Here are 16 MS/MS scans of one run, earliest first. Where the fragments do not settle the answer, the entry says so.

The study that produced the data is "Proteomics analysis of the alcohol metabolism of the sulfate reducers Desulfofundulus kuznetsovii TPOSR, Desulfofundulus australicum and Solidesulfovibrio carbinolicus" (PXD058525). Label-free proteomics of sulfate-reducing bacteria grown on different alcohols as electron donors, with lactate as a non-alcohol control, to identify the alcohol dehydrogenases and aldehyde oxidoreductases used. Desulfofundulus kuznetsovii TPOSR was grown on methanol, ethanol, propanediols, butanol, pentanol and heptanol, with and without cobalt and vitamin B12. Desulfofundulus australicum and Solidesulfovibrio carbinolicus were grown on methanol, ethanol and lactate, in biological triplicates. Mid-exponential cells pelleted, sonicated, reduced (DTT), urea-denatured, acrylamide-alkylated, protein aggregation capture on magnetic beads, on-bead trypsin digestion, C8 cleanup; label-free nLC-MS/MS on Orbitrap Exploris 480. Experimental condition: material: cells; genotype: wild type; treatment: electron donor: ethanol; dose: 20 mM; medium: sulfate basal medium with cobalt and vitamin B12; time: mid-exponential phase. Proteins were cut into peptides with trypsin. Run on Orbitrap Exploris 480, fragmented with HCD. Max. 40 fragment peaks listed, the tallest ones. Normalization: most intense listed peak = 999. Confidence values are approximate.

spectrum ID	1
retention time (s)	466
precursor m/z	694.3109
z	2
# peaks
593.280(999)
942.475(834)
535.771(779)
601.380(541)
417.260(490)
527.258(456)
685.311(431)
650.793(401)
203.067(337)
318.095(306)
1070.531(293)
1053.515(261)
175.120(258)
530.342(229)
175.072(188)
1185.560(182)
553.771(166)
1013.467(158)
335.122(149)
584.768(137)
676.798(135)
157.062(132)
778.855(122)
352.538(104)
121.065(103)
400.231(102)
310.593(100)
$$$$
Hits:
1. SDDQD[Dehydrated]EDAINKR (confidence 40%)
2. SDDQDED[Dehydrated]AINKR (confidence 40%)
3. SDDQDE[Dehydrated]DAINKR (confidence 15%)
Marked peaks (top candidate): 175.07 = a2, 175.12 = y1, 203.07 = b2, 318.10 = b3, 400.23 = y3-NH3, 417.26 = y3, 527.26 = y9-NH3^2, 530.34 = y4, 535.77 = y9^2, 584.77 = y10-NH3^2, 593.28 = y10^2, 601.38 = y5, 650.79 = y11^2, 685.31 = precursor-H2O^2, 942.48 = y8, 1053.52 = y9-NH3, 1070.53 = y9, 1185.56 = y10

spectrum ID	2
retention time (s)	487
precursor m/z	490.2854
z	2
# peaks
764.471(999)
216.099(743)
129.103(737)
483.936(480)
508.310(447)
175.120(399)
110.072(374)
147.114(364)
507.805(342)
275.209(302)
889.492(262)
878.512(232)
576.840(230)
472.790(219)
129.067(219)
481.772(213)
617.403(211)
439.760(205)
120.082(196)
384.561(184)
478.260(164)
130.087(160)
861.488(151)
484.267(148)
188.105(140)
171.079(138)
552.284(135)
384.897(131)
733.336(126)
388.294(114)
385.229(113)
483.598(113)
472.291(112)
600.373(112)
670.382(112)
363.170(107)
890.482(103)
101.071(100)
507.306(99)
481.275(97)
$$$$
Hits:
1. TNFQTIKK (confidence 99%)
Modifications: none | Error: +6.5 ppm | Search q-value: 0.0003
Marked peaks: 101.07 = imm Q, 120.08 = imm F, 129.10 = y1-H2O, 130.09 = y1-NH3, 147.11 = y1, 188.11 = a2, 216.10 = b2, 275.21 = y2, 363.17 = b3, 388.29 = y3, 439.76 = y7^2, 481.28 = precursor-H2O^2, 481.77 = precursor-NH3^2, 600.37 = y5-NH3, 617.40 = y5, 764.47 = y6, 861.49 = y7-NH3, 878.51 = y7

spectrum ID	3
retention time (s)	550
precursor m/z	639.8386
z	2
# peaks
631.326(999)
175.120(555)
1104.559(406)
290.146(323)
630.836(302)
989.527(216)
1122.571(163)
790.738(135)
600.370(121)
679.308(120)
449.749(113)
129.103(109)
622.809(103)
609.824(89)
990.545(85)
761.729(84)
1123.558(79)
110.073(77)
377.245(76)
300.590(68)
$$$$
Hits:
1. RAMLKPYEDR (confidence 80%)
Marked peaks: 175.12 = y1, 290.15 = y2, 600.37 = b5, 630.84 = precursor-H2O^2, 631.33 = precursor-NH3^2, 679.31 = y5, 989.53 = b8, 1104.56 = b9, 1122.57 = y9

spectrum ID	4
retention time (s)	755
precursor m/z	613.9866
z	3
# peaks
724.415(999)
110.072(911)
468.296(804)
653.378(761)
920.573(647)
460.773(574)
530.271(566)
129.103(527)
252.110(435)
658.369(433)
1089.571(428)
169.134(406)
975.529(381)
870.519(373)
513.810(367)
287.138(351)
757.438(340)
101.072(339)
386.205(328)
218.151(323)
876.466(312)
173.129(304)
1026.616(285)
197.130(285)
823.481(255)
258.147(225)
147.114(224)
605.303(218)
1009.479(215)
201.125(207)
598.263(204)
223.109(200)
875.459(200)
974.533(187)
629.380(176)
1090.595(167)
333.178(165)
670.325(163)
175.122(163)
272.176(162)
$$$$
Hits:
1. SYKNPDGSAPVAGQPVPR (confidence 90%)
Modifications: none | Error: +5.7 ppm | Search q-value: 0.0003
Marked peaks: 101.07 = imm Q, 175.12 = y1, 223.11 = a2, 272.18 = y2, 287.14 = b5-NH3^2, 460.77 = y9^2, 468.30 = y4, 653.38 = y6, 724.42 = y7, 823.48 = y8

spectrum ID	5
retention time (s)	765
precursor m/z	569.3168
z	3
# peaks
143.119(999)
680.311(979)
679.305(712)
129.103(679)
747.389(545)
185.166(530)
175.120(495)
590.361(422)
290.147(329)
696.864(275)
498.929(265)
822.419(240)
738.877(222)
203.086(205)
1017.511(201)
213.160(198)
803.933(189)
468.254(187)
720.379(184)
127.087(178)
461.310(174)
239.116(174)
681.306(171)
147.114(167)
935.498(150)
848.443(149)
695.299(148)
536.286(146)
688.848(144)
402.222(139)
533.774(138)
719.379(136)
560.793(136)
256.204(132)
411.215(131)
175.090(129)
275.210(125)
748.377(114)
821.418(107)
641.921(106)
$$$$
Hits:
1. VITH[Oxidation]DIHANVESVKK (confidence 35%)
2. VITHDIH[Oxidation]ANVESVKK (confidence 35%)
Marked peaks (top candidate): 129.10 = y1-H2O, 147.11 = y1, 185.17 = a2, 213.16 = b2, 275.21 = y2, 461.31 = y4, 590.36 = y5, 696.86 = y12^2, 738.88 = y13-NH3^2, 747.39 = y13^2, 803.93 = y14^2, 1017.51 = b9

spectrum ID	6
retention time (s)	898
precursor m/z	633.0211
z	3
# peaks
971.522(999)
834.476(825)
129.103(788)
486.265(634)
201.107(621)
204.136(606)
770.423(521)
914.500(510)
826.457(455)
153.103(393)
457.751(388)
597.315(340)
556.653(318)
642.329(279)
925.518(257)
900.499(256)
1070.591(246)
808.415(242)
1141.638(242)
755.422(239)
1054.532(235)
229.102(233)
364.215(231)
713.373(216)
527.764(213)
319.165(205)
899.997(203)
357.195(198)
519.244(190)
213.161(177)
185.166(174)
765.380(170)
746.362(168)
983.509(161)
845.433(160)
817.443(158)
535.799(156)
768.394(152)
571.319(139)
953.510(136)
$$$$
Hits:
1. PMKGEVIAVGPGKLAEDGK isolated at M+1 (confidence 90%)
Modifications: none
Marked peaks: 129.10 = y1-H2O, 185.17 = internal VI-CO, 201.11 = a2, 204.14 = y2, 213.16 = internal VI, 229.10 = b2, 319.17 = y3, 357.20 = b3, 457.75 = y9^2, 486.27 = y10^2, 519.24 = y5, 535.80 = y11^2, 556.65 = y17^3, 571.32 = y12^2, 642.33 = b6, 755.42 = b7, 770.42 = y16^2, 817.44 = y8, 826.46 = b8, 834.48 = y17^2, 900.00 = y18^2, 900.50 = y18^2 iso1, 914.50 = y9, 925.52 = b9, 953.51 = y10-H2O, 971.52 = y10, 1070.59 = y11, 1141.64 = y12

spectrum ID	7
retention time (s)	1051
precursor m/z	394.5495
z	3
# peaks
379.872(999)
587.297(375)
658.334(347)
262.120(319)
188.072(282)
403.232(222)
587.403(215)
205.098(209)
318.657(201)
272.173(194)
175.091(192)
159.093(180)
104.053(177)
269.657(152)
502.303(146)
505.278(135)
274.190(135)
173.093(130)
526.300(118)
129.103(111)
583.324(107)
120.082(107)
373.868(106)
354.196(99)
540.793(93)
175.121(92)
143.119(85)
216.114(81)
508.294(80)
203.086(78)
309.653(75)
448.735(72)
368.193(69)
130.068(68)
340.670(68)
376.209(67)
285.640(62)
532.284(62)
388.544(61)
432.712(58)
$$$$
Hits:
1. TAILKDVEVR and a potassium ion in place of a proton (+37.956 Da), position not fixed by the fragments (confidence 90%)
Marked peaks: 173.09 = b2, 175.12 = y1, 274.19 = y2, 340.67 = b6^2, 388.54 = precursor-H2O^3, 403.23 = y3, 448.74 = y7^2, 502.30 = y4, 505.28 = y8^2, 532.28 = y9-NH3^2, 540.79 = y9^2

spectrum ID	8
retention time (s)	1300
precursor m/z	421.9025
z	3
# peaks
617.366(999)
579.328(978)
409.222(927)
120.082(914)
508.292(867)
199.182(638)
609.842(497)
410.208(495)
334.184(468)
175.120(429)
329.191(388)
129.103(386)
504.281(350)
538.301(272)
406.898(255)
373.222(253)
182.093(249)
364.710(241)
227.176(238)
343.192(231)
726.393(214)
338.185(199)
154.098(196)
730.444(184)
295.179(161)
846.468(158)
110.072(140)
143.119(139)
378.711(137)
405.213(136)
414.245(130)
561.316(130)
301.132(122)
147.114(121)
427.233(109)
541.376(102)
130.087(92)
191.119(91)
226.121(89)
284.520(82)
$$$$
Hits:
1. QALD[Dehydrated]KFAVAYR (confidence 80%)
Marked peaks: 120.08 = imm F, 175.12 = y1, 182.09 = b2-H2O, 226.12 = internal D[Dehydrated]K, 295.18 = b3-H2O, 334.18 = b6-H2O^2, 338.19 = y2, 343.19 = b6^2, 378.71 = b7^2, 405.21 = internal AVAY, 409.22 = y3, 410.21 = b4, 508.29 = y4, 538.30 = b5, 579.33 = y5, 726.39 = y6

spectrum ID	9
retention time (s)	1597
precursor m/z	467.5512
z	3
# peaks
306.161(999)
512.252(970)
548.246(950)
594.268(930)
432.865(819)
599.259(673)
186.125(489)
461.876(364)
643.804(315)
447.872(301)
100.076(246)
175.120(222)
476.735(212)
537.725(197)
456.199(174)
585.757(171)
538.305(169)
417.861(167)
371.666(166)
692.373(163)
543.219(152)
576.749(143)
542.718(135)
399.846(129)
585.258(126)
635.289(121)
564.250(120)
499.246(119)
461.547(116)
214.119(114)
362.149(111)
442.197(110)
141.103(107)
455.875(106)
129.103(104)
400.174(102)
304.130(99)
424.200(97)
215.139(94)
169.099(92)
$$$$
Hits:
1. NVIQGGYPLDMR with a calcium ion in place of two protons (+37.947 Da); the site is not settled (confidence 40%)
Marked peaks: 175.12 = y1, 186.13 = a2, 214.12 = b2, 306.16 = y2, 461.55 = precursor-H2O^3, 461.88 = precursor-NH3^3, 537.73 = y9^2, 585.26 = y10-H2O^2, 585.76 = y10-NH3^2, 594.27 = y10^2, 635.29 = y11-NH3^2, 643.80 = y11^2

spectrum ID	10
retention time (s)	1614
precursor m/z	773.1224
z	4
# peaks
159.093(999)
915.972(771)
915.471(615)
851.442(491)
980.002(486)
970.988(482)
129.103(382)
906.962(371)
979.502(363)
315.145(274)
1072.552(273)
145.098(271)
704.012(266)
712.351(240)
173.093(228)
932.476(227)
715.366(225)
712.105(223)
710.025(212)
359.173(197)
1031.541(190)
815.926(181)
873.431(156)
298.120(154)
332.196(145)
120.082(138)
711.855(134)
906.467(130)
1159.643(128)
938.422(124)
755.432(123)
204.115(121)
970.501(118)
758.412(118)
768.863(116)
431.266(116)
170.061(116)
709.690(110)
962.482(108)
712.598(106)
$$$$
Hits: no reliable match

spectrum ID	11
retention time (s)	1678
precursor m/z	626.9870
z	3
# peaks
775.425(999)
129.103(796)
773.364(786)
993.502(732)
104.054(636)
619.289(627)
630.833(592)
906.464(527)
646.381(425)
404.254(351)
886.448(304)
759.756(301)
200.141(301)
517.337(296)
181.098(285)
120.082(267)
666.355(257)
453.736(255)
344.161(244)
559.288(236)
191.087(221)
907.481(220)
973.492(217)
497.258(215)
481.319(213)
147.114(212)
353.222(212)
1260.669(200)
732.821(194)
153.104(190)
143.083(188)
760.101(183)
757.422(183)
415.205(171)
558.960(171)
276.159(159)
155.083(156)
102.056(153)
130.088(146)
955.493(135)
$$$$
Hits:
1. GFT[Dehydrated]PYAPGLSMEEIKEK (confidence 85%)
Modifications: dehydration on T3 | Error: +8.4 ppm | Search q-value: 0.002
Marked peaks: 102.06 = imm E, 104.05 = imm M, 120.08 = imm F, 129.10 = y1-H2O, 130.09 = y1-NH3, 147.11 = y1, 153.10 = internal T[Dehydrated]P-CO, 155.08 = internal PG, 181.10 = internal T[Dehydrated]P, 276.16 = y2, 344.16 = internal T[Dehydrated]PY, 404.25 = y3, 453.74 = y7^2, 497.26 = y8^2, 517.34 = y4, 619.29 = b6, 630.83 = y11^2, 646.38 = y5, 666.36 = y12^2, 757.42 = y6-H2O, 773.36 = b8, 775.43 = y6, 886.45 = b9, 906.46 = y7, 955.49 = b10-H2O, 973.49 = b10, 993.50 = y8, 1260.67 = y11

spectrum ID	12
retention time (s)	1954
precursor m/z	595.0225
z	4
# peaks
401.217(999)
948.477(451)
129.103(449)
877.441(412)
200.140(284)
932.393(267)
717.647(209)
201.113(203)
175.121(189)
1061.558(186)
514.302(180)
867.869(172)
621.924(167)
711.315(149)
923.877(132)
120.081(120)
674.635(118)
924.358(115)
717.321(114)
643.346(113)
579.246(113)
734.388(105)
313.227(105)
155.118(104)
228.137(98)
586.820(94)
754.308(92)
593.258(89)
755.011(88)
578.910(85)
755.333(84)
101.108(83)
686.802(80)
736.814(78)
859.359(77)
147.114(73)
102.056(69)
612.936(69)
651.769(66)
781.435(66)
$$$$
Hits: no confident match

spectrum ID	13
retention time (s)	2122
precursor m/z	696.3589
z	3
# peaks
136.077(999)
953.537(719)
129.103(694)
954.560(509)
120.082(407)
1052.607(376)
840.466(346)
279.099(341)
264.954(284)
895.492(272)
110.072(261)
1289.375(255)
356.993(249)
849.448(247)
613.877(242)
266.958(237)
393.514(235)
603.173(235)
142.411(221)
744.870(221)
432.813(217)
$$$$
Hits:
1. YDINDDNALVIDINHLTK isolated at M+1 (confidence 60%)
Marked peaks: 110.07 = imm H, 129.10 = y1-H2O, 136.08 = imm Y, 279.10 = b2, 840.47 = y7, 895.49 = y16-H2O^2, 953.54 = y8, 1052.61 = y9

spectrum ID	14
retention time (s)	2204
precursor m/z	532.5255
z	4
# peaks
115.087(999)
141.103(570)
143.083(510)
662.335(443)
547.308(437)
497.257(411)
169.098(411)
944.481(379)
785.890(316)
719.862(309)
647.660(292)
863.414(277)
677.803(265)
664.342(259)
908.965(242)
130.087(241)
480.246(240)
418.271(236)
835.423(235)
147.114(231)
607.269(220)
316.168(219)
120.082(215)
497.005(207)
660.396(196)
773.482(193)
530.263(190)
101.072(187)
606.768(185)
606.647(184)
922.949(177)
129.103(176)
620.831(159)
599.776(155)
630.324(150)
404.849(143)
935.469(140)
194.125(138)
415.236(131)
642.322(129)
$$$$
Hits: no peptide assigned

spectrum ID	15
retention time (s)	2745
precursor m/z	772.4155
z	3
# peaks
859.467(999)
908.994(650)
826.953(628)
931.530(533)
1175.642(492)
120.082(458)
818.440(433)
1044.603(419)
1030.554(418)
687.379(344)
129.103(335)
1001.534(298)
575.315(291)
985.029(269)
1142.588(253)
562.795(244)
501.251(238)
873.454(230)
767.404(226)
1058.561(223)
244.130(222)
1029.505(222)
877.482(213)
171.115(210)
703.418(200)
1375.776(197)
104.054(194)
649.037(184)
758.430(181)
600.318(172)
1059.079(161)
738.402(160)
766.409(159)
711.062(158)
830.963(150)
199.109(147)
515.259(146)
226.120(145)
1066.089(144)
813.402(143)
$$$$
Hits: no confident match

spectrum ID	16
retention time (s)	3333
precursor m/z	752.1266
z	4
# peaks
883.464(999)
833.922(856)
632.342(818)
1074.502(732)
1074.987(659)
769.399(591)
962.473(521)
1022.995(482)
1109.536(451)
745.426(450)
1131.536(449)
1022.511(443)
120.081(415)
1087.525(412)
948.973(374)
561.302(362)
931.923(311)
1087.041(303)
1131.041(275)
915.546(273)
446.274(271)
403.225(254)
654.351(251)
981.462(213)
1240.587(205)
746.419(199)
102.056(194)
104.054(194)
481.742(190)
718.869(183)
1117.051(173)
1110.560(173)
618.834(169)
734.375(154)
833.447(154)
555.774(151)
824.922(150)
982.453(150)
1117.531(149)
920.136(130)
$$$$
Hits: no confident match